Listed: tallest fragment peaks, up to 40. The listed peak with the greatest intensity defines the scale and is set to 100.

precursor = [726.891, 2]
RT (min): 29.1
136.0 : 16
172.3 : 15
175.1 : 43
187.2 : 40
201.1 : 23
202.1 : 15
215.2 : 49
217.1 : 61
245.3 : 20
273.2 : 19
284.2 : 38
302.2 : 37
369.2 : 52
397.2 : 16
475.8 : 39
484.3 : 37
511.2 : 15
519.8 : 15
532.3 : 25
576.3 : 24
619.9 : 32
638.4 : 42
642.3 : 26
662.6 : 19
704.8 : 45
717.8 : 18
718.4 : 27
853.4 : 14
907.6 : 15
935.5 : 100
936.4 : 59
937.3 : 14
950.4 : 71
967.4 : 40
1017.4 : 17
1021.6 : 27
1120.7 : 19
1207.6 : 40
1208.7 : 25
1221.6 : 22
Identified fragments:
m/z 175.1: y1
m/z 369.2: y3
m/z 967.4: y8
m/z 484.3: y8++
m/z 519.8: y9++
m/z 576.3: y10++
m/z 619.9: y11++
m/z 215.2: b2
m/z 302.2: b3
m/z 853.4: y7-NH3
m/z 1221.6: y11-NH3
m/z 284.2: b3-H2O
m/z 397.2: b4-H2O
m/z 187.2: a2
m/z 717.8: prec-H2O++
Putative peptide: TLSIAPGQC(+57.02)RPPR
Posterior probability: 0.99
Modifications: carbamidomethylation on C9
Elemental formula: C61H105N21O18S
Share of listed intensity explained: 38%
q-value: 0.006
Residues the ladder does not order: T1-L2, P6-R10

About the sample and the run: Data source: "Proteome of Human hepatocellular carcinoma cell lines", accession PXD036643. This one is from Homo sapiens. Sample details: run type: fraction series; strain: HCCLM3; material: cultured cells; health: hepatocellular carcinoma; medium: DMEM with 10% fetal bovine serum; extract: whole-cell lysate tryptic peptides, high-pH reversed-phase fractionated; fraction: 5. The protease here was trypsin. Tandem mass spectra were obtained on Q Exactive HF by means of HCD fragmentation. Fragment m/z values are accurate only to about 0.5.